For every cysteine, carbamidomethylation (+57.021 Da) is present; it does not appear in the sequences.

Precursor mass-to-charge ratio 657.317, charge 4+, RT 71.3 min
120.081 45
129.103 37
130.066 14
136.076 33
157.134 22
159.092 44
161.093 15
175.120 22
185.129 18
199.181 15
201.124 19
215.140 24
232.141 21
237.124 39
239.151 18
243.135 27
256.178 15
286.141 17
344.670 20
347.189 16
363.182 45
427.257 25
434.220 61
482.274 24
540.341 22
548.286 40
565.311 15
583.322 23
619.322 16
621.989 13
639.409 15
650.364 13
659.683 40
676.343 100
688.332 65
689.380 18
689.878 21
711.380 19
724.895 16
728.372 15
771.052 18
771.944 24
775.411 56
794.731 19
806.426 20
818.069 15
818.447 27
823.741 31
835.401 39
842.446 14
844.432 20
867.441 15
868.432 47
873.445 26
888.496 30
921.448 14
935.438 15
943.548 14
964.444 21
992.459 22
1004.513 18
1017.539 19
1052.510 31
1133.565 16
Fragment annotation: 159.092: imm. W, 129.103: a2+, 136.076: imm. Y, 175.120: y1+, 992.459: y18++, 844.432: b8+, 286.141: b3+, 935.438: y17++
Interpretation: VGEMLLNSAEAAWHLGNYTHAADR, probability 0.60
Observed mass: 2625.239 Da

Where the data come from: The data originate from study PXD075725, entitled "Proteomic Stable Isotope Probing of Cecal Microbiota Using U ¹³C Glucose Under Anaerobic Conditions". Recorded for this sample: organism: mouse cecal microbiota; treatment: 100% U-13C glucose labelling; medium: deoxygenated M9 medium with 0.3 g/L sodium thioglycolate; setting: anaerobic incubation. Protein cleavage by trypsin. Spectra were recorded on Orbitrap Fusion Lumos using HCD fragmentation.